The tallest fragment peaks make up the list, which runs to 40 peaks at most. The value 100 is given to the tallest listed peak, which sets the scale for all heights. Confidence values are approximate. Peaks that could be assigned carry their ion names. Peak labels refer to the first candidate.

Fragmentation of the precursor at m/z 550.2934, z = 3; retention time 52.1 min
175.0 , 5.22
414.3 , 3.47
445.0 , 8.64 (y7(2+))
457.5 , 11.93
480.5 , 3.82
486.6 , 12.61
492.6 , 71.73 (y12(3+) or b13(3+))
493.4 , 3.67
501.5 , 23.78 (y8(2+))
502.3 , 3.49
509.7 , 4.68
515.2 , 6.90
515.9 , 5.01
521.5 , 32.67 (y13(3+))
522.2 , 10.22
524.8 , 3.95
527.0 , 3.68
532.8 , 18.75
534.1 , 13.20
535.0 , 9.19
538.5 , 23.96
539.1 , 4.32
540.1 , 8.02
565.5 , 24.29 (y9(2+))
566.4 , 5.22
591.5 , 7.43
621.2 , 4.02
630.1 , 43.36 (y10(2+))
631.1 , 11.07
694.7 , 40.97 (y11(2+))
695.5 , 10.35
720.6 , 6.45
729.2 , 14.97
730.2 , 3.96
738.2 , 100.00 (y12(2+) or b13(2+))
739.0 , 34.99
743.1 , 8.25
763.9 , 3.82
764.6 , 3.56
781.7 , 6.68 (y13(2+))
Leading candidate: SSSEEKLLCLVRER, probability 99%
PTMs: none
Formula: C68H121N21O24S
Monoisotopic mass: 1647.8614 Da
Error: -1.8 ppm
Bonds covered: 6 of 13
Source protein: Methylcytosine dioxygenase TET2 (TET2, Q6N021)
Location: 1203-1216
Protein's organism: Homo sapiens
Observed mass: 1647.858 Da

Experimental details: Sample species: Homo sapiens. Proteolytic enzyme: trypsin. Instrument: LTQ Orbitrap Elite, CID. Fragment tolerance: 0.5 m/z.